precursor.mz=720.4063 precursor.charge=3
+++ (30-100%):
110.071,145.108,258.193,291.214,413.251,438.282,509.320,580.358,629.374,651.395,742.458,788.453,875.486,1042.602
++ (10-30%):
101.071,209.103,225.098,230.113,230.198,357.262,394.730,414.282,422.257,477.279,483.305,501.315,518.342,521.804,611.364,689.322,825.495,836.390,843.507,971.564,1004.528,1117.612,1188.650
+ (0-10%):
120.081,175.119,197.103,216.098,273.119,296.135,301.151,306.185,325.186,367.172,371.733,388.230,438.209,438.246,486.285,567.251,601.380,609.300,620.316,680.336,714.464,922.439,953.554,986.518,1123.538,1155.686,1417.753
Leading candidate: (+144.10)-LVGSQLTQALESHAAAFK(+144.10), probability 0.99
Modifications: an iTRAQ 4-plex tag on the N-terminus and an iTRAQ 4-plex tag on K18 | Error: -0.9 ppm | Share of listed intensity explained: 84% | Bond coverage: 17 of 17 | Source protein: Mannosyl-oligosaccharide glucosidase (Mogs, Q80UM7) | Observed mass: 2158.197 Da | Residues whose order the peaks leave open: none
Peak annotations: Q immonium at 101.07, H immonium at 110.07, F immonium at 120.08, tag ion at 145.11, int. SH-CO at 197.10, int. HA at 209.10, int. SQ at 216.10, int. SH at 225.10, int. TQ at 230.11, a1 at 230.20, b1 at 258.19, int. GSQ at 273.12, y1 at 291.21, int. SHA at 296.14, int. TQA at 301.15, b2 at 357.26, int. SHAA at 367.17, y6^2 at 394.73, b3 at 414.28, y7^2 at 438.25, y2 at 438.28, b4-H2O at 483.31, b4 at 501.32, y3 at 509.32, y4 at 580.36, a5 at 601.38, b5-H2O at 611.36, b5 at 629.37, y5 at 651.40, a6 at 714.46, b6 at 742.46, y6 at 788.45, b7-H2O at 825.50, b7 at 843.51, y7 at 875.49, b8-H2O at 953.55, b8 at 971.56, y8-H2O at 986.52, y8 at 1004.53, b9 at 1042.60, y9 at 1117.61, b10 at 1155.69, y10 at 1188.65, y12 at 1417.75

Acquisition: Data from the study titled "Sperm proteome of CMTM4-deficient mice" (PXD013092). Species of origin: Mus musculus. The sample: material: sperm; itraq mix: Cmtm4 knockout and wild type. Proteolysis: trypsin. Note that the instrument was Q Exactive.